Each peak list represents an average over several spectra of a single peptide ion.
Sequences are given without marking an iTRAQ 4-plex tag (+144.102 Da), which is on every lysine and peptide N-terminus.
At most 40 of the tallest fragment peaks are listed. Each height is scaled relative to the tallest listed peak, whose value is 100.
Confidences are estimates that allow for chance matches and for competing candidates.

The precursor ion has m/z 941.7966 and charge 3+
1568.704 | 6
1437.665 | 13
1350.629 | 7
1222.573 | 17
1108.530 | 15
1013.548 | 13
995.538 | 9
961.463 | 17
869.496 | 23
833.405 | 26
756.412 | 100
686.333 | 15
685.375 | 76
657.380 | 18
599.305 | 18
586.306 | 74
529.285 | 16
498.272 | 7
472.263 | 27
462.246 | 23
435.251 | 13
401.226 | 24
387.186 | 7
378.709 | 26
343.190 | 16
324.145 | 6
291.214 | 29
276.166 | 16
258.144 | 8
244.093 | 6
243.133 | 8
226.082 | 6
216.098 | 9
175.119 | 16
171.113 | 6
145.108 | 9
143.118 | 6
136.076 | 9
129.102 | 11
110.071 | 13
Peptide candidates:
- AANAGGVAISGLEMSQNFQFSHWTR	almost certain
Mods: only the fixed ones
Theoretical neutral mass: 2822.3680 Da
Intensity explained: 84%
Stretches of unproven order: A1-N3, S10-G11, L12-E13
Annotation:
110.071 → Imm-H
143.118 → int. VA-28
145.108 → intact tag
171.113 → int. VA
175.119 → y1
216.098 → int. SQ
243.133 → int. LE
258.144 → int. ISG
276.166 → y2
324.145 → int. HW
387.186 → int. SGLE
401.226 → b3
462.246 → y3
472.263 → b4
529.285 → b5
586.306 → b6
599.305 → y4
657.380 → a7
685.375 → b7
686.333 → y5
756.412 → b8
833.405 → y6
869.496 → b9
961.463 → y7
995.538 → b11-18
1013.548 → b11
1108.530 → y8
1222.573 → y9
1350.629 → y10
1437.665 → y11
1568.704 → y12

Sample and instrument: Sample: Plasmodium falciparum. Fragmentation: HCD.